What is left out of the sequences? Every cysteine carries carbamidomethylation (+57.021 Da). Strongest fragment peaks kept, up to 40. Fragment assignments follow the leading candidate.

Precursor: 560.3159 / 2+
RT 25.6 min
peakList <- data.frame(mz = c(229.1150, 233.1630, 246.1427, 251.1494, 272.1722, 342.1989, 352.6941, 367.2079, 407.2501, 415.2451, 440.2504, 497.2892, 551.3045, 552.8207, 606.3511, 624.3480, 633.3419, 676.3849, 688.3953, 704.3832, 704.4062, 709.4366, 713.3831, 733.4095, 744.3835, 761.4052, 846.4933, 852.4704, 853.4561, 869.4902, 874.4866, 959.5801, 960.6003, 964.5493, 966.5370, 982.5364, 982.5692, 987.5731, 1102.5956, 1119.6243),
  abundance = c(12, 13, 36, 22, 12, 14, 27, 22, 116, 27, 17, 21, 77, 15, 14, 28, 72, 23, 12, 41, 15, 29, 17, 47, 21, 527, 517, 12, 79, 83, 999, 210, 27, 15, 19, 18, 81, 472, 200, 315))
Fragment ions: 246.14: y2 +LN, 713.38: y7, 869.49: y8 +R, 982.57: y9 +L, 251.15: b2 +HL, 407.25: b3 +R, 633.34: b5 +PE, 704.38: b6 +A, 352.69: b6^2+, 761.41: b7 +G, 874.49: b8 +L, 987.57: b9 +L, 229.12: y2-17, 342.20: y3-17, 964.55: y9-18, 744.38: b7-17, 676.38: a6, 733.41: a7, 846.49: a8, 959.58: a9, 551.30: precursor-18^2+, 1119.62: precursor
Ranked matches:
1. HLRPEAGLLN (99%)
Mods: none
Theoretical neutral mass: 1118.6196 Da
From protein: 3-isopropylmalate dehydrogenase (leuB, Q9ABN3)
Termini: one end was not made by the enzyme

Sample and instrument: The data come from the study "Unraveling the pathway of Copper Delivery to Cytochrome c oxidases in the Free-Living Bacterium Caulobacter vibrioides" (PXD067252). Sample origin: Caulobacter vibrioides NA1000. Sample conditions: strain: NA1000; material: whole cells. Digest: trypsin. MS instrument: timsTOF Pro.